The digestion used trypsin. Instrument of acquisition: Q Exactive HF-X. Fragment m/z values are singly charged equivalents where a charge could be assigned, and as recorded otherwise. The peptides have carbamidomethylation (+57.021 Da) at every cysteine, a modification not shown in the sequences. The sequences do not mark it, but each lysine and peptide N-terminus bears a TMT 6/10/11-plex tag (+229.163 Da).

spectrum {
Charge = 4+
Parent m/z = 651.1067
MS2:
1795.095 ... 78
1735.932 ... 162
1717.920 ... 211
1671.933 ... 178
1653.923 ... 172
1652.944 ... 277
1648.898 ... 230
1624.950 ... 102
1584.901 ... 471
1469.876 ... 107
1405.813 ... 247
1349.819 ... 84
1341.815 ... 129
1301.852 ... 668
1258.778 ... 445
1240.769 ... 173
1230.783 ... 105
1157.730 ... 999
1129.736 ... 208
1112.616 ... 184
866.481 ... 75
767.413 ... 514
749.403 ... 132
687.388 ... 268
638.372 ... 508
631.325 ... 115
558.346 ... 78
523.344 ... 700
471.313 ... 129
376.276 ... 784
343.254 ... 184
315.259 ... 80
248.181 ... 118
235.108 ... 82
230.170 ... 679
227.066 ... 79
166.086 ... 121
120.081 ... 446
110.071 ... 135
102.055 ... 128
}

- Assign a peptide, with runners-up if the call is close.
  LQSELKTM[Oxidation]QDSVEDFK
Probability: 99%

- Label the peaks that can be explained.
  y1 376.276
y2 523.344
y3 638.372
y4 767.413
y5 866.481
b1 343.254
b2 471.313
b3 558.346
b4 687.388
b6 1157.730
b7 1258.778
b8 1405.813
b10 1648.898
b11 1735.932
y4-H2O 749.403
b7-H2O 1240.769
b8-CH4SO 1341.815
b9-CH4SO 1469.876
b10-CH4SO 1584.901
b11-CH4SO 1671.933
b11-H2O 1717.920
a1 315.259
a6 1129.736
a7 1230.783
Imm-E 102.055
Imm-F 120.081
intact tag 230.170

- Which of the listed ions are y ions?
  y1, y2, y3, y4 and y5.

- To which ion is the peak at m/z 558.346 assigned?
  Identity of m/z 558.346: b3 - the first 3 residues (LQS), charge 1+.

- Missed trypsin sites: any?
  1 (after K6).